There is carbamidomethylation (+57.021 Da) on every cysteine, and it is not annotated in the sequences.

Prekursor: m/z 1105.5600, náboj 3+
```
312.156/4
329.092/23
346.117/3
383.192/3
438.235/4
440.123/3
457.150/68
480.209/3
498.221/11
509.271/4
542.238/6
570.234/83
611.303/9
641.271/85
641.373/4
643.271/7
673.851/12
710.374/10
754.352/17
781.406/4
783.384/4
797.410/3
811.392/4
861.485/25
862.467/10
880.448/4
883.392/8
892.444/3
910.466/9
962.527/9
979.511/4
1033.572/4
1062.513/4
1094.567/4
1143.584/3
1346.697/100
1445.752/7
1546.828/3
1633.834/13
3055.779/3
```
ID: CGQQLAIEAPVDADLVSTVPESATPAALAYAGK at M+1
Estimated confidence: 0.90
Modified residues: only the fixed ones
Matched intensity: 84%
Taxon: Homo sapiens
Observed mass: 3313.658 Da (M+1 peak)
Stretches of unproven order: C1-Q3, Q4-V16, P20-S22, P25-L28, Y30-K33
Peak annotations:
```
312.156/4 <int. PVD>
329.092/23 <b3-17>
346.117/3 <b3>
383.192/3 <int. APVD>
438.235/4 <y4>
440.123/3 <unknown>
457.150/68 <b4-17>
480.209/3 <unknown>
498.221/11 <int. PVDAD>
509.271/4 <y5>
542.238/6 <unknown>
570.234/83 <b5-17>
611.303/9 <int. PVDADL>
641.271/85 <b6-17>
641.373/4 <unknown>
643.271/7 <unknown>
673.851/12 <y14^2+>
710.374/10 <unknown>
754.352/17 <b7-17>
781.406/4 <unknown>
783.384/4 <unknown>
797.410/3 <unknown>
811.392/4 <unknown>
861.485/25 <y9>
862.467/10 <unknown>
880.448/4 <unknown>
883.392/8 <b8-17>
892.444/3 <unknown>
910.466/9 <unknown>
962.527/9 <y10>
979.511/4 <unknown>
1033.572/4 <y11>
1062.513/4 <unknown>
1094.567/4 <unknown>
1143.584/3 <unknown>
1346.697/100 <y14>
1445.752/7 <y15>
1546.828/3 <y16>
1633.834/13 <y17>
3055.779/3 <unknown>
```

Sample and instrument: The sample was prepared from Homo sapiens. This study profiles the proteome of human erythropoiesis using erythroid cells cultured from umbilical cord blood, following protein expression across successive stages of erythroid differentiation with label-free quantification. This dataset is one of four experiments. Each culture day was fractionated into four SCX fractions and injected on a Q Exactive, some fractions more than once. The sample: material: erythroid cells differentiated from umbilical cord blood; fraction: SCX fraction 4; method: label-free, Q Exactive. Peptides were generated by digestion with trypsin. Fragmentation: HCD.